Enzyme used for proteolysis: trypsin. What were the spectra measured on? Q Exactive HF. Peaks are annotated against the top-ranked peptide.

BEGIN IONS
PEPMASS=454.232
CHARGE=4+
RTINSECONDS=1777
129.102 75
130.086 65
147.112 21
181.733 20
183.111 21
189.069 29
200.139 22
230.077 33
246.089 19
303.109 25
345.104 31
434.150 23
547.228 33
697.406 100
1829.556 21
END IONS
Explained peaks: 697.41 = y6, 129.10 = y1-H2O, 130.09 = y1-NH3, 547.23 = b5, 230.08 = ND internal, 345.10 = NDD internal, 189.07 = b2, 303.11 = GMN internal, 434.15 = b4, 147.11 = y1, 246.09 = MN internal
Proposed peptide: MGMNIINDDITGRVHK (confidence 90%)
Modifications: none | Intensity explained: 84% | Cleavages seen: 5 of 15 | Measured neutral mass: 1812.899 Da | Stretches of unproven order: M1-G2, M3-N4, I6-I10, T11-H15